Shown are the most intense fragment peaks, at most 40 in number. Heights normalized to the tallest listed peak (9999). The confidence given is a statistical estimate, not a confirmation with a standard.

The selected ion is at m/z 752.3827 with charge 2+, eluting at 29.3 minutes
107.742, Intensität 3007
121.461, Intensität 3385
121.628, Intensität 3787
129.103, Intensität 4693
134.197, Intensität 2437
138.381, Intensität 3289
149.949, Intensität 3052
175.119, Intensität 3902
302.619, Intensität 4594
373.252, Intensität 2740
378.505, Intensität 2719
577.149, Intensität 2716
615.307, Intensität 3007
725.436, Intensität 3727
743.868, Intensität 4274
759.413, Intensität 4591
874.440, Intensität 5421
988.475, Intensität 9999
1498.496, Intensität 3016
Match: ATTNKNDWEAVVR
Certainty: probable, 90%
Other candidates: none close
Mods: none; Molecular formula: C64H102N20O22; Monoisotopic mass: 1502.7478 Da; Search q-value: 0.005; Source protein: DJ-1/PfpI domain-containing protein (ASPBRDRAFT_81985, A0A1L9UMH2); Measured neutral mass: 1502.751 Da; Stretches of unproven order: A1-K5, W8-A10
Explained peaks:
m/z 988.475: y8
m/z 874.440: y7
m/z 759.413: y6
m/z 743.868: parent-17^2
m/z 175.119: y1
m/z 373.252: y3

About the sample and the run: In terms of species, the sample is from Aspergillus brasiliensis CBS 101740. Protease: trypsin. The instrument in this experiment was Q Exactive HF.